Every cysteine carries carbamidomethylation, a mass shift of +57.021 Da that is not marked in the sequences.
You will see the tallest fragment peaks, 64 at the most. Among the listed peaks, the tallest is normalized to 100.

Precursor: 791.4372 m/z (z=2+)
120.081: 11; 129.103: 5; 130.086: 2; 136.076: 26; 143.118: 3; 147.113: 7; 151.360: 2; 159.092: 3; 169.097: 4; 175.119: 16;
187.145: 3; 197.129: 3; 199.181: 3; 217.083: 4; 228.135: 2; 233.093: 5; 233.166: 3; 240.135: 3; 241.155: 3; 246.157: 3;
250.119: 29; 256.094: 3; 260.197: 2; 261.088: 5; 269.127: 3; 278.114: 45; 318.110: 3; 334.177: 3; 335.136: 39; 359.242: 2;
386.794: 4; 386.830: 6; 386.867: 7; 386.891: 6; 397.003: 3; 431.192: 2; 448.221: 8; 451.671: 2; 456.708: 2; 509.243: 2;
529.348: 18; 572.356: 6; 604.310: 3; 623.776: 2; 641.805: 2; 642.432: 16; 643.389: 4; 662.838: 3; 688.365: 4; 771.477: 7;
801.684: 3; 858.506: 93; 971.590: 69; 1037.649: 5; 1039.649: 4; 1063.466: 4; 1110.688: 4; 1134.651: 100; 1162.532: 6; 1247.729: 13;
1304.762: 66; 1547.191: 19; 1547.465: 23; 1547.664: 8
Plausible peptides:
- NYGLYISELGLLAR: very high, 99%
Modified residues: none
Explained intensity: 74%
Observed mass: 1580.860 Da
Matched peaks:
y1 175.119
y2 246.157
y3 359.242
y5 529.348
y6 642.432
y7 771.477
y8 858.506
y9 971.590
y10 1134.651
y11 1247.729
y12 1304.762
b2 278.114
b3 335.136
b4 448.221
b2-NH3 261.088
b3-NH3 318.110
b4-NH3 431.192
a2 250.119
SE internal 217.083
YGL internal 334.177
Imm-Y 136.076

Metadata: Sample details: organism: Treponema phagedenis; material: cell pellet. Enzyme: trypsin. Tandem mass spectra were obtained on Q Exactive.